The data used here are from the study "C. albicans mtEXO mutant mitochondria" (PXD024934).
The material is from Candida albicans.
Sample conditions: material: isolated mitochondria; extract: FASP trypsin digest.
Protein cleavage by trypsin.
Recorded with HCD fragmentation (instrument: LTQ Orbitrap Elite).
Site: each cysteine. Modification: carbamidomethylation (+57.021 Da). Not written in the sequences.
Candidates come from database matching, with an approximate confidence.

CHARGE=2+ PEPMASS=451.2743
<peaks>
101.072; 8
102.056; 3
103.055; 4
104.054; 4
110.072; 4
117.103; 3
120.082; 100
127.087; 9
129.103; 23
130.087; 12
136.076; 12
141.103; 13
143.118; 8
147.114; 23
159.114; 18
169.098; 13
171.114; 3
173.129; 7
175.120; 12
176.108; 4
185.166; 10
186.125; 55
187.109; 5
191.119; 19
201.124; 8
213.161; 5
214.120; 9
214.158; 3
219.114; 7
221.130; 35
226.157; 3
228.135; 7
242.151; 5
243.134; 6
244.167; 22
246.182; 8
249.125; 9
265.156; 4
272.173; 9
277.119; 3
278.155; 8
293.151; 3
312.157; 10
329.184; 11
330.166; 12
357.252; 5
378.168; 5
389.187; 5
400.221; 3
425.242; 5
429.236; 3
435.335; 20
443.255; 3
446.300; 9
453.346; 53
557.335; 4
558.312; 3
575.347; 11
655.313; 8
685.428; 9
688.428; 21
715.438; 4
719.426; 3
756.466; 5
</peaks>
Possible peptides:
#1 NVIESLVK	99%
Error: +6.7 ppm
Bonds covered: 5 of 7
Precursor neutral mass: 900.534 Da
Residues the ladder does not order: N1-V2, S5-L6
Peak annotations: a2 = 186.13 | y1-18 = 129.10 | y1 = 147.11 | y6 = 688.43 | y1-17 = 130.09 | internal-IES = 330.17 | y5 = 575.35 | internal-IES-18 = 312.16 | b2 = 214.12 | y4 = 446.30 | y2 = 246.18 | y5-18 = 557.34 | y5-17 = 558.31 | internal-IESL = 443.26 | internal-VIES = 429.24 | E immonium = 102.06